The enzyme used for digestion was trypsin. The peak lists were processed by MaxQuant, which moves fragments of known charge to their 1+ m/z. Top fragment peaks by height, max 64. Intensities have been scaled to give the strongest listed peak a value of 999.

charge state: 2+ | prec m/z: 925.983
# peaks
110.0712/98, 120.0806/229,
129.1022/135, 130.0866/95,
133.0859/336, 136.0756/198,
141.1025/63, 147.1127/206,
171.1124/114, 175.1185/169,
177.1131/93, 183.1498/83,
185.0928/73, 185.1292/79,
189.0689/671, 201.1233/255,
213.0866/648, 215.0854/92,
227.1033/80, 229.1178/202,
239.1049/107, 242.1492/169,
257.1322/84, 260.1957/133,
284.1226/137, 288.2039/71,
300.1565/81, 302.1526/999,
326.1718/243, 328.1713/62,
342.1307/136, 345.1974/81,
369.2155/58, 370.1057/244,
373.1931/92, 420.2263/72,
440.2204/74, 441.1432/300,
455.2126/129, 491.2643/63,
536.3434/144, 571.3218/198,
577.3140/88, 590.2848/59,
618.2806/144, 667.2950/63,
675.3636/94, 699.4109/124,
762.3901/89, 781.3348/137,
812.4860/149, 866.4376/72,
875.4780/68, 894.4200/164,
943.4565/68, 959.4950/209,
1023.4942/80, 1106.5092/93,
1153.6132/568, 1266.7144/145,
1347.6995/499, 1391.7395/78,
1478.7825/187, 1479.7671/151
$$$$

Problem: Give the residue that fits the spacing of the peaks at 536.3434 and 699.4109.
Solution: The residue mass of tyrosine (Y) is 163.0633, which matches the gap of 163.0675.

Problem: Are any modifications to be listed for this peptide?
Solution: Modifications to report: none.

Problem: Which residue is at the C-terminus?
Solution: It is lysine (K).

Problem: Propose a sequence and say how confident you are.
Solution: MGLAPDLPEDLYYLIK 99%

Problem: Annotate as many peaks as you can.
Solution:
129.1022: y1-H2O
130.0866: y1-NH3
136.0756: immonium Y
147.1127: y1
189.0689: b2
242.1492: int GLA
260.1957: y2
284.1226: int APD
302.1526: b3
326.1718: int PDL
342.1307: int PED
345.1974: a4
373.1931: b4
440.2204: int LYY
455.2126: int DLPE
536.3434: y4
577.3140: y9^2+
618.2806: int PEDLY
667.2950: int PDLPED
699.4109: y5
781.3348: int PEDLYY
812.4860: y6
1153.6132: y9
1266.7144: y10
1478.7825: y12

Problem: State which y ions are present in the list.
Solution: y1, y2, y4, y5, y6, y9, y10 and y12.